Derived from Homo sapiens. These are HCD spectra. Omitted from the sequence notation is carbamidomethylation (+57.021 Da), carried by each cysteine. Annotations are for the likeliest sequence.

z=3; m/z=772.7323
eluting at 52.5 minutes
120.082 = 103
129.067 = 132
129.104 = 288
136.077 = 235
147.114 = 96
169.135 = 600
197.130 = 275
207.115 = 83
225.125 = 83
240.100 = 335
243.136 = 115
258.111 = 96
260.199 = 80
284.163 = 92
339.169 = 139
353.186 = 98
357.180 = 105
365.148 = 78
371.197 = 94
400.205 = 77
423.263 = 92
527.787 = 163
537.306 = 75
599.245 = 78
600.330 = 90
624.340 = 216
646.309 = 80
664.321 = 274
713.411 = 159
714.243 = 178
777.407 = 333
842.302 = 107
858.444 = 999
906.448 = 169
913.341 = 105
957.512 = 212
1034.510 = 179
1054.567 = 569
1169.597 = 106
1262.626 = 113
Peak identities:
y1 +K 147.114
y2 +L 260.199
y3 +Y 423.263
y4 +N 537.306
y5 +S 624.340
y7 +SF 858.444
y8 +V 957.512
y9 +P 1054.567
y9++ 527.787
y10 +D 1169.597
b6 664.321
b7 +I 777.407
b8 +E 906.448
b9 +Q 1034.510
b11 +LD 1262.626
y1-H2O 129.104
b4-CH4SO 400.205
b6-H2O 646.309
b7-CH4SO 713.411
PV-CO internal 169.135
PV internal 197.130
IE-H2O internal 225.125
EQ-H2O internal 240.100
IE internal 243.136
EQ internal 258.111
PVS internal 284.163
IEQ-H2O internal 353.186
QLD internal 357.180
SNY internal 365.148
IEQ internal 371.197
Imm-F 120.082
Imm-Y 136.077
Likeliest peptide: KMGM[Oxidation]SIIEQLDPVSFSNYLK [0.55] / KM[Oxidation]GMSIIEQLDPVSFSNYLK [0.45]
The site of the modification is ambiguous.
Source protein: Protein MEMO1 (MEMO1, Q9Y316)
Residues: 218-237
Taxon: Homo sapiens